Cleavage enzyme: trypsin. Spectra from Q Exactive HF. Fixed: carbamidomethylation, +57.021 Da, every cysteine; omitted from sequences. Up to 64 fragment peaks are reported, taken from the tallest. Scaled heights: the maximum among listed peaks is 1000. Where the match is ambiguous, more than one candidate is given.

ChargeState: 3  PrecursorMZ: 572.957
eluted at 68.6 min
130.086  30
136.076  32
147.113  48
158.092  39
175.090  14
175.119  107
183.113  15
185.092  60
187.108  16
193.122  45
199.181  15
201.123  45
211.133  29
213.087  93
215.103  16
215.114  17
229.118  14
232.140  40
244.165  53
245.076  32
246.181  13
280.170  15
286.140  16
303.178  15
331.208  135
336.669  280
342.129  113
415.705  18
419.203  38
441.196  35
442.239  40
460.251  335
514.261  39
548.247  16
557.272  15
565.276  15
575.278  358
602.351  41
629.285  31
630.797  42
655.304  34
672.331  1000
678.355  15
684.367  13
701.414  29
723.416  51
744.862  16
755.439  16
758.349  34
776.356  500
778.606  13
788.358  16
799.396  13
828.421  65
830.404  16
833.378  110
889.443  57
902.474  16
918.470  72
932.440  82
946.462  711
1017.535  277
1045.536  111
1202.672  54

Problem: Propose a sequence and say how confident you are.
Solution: FDREIDIGVPDEVGR
Confidence in the match: firm, 99%

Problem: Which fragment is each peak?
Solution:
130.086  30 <?>
136.076  32 <?>
147.113  48 <?>
158.092  39 <y1-NH3>
175.090  14 <?>
175.119  107 <y1>
183.113  15 <?>
185.092  60 <int. PD-CO>
187.108  16 <?>
193.122  45 <?>
199.181  15 <?>
201.123  45 <int. ID-CO>
211.133  29 <?>
213.087  93 <int. PD>
215.103  16 <?>
215.114  17 <y2-NH3>
229.118  14 <int. ID>
232.140  40 <y2>
244.165  53 <?>
245.076  32 <int. DE>
246.181  13 <?>
280.170  15 <?>
286.140  16 <int. DIG>
303.178  15 <?>
331.208  135 <y3>
336.669  280 <y6++>
342.129  113 <int. PDE>
415.705  18 <?>
419.203  38 <b3>
441.196  35 <int. VPDE>
442.239  40 <y4-H2O>
460.251  335 <y4>
514.261  39 <b9-H2O++>
548.247  16 <b4>
557.272  15 <y5-H2O>
565.276  15 <?>
575.278  358 <y5>
602.351  41 <?>
629.285  31 <?>
630.797  42 <?>
655.304  34 <y6-NH3>
672.331  1000 <y6>
678.355  15 <?>
684.367  13 <?>
701.414  29 <?>
723.416  51 <?>
744.862  16 <?>
755.439  16 <?>
758.349  34 <b6-H2O>
776.356  500 <b6>
778.606  13 <?>
788.358  16 <?>
799.396  13 <?>
828.421  65 <y8>
830.404  16 <?>
833.378  110 <?>
889.443  57 <b7>
902.474  16 <?>
918.470  72 <a8>
932.440  82 <?>
946.462  711 <b8>
1017.535  277 <a9>
1045.536  111 <b9>
1202.672  54 <?>